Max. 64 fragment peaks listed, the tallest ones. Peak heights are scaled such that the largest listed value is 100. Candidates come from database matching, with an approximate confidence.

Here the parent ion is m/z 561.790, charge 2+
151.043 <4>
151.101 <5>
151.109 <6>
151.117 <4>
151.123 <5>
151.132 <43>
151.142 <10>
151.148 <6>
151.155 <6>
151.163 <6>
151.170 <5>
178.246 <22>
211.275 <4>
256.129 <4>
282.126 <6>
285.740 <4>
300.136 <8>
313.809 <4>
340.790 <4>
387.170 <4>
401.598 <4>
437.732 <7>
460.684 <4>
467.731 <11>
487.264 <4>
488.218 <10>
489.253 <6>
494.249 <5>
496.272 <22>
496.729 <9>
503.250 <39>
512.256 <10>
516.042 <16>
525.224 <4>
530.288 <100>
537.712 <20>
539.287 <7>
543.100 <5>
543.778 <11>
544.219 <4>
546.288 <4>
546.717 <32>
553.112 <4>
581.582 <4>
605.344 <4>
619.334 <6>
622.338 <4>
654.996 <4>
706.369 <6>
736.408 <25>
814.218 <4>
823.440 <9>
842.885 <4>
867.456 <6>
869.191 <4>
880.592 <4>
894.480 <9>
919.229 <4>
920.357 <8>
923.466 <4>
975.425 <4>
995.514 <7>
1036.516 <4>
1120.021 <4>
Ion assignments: 736.408 [y7]; 823.440 [y8]; 894.480 [y9]; 496.272 [y10++]; 300.136 [b3]; 387.170 [b4]; 467.731 [b9++]; 503.250 [b10++]; 622.338 [y6-NH3]; 487.264 [y10-H2O++]; 282.126 [b3-H2O]; 494.249 [b10-H2O++]; 256.129 [PAS internal]; 619.334 [PQKGHA internal]
Top hit: MPASPQKGHAV (0.99)
Chemical formula: C48H79N15O14S
Calculated monoisotopic mass: 1121.5652 Da
Matched intensity: 25%
Cleavages seen: 6 of 10
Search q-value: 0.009
From protein: Dynamin-1-like protein (DNM1L, O00429)
Protein positions: 613-623

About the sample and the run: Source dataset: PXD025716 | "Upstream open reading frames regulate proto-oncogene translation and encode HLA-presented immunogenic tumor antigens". The origin of the sample is Homo sapiens. Recorded for this sample: material: CD34-enriched hematopoietic progenitor cells from mobilized blood; clinical group: benign (no hematological malignancy); extract: HLA class I peptides (W6/32 immunoaffinity); method: nano-LC-MS/MS, Orbitrap Fusion Lumos, CID, positive. These are peptides measured without any protease digest. MS2 fragmentation method: CID.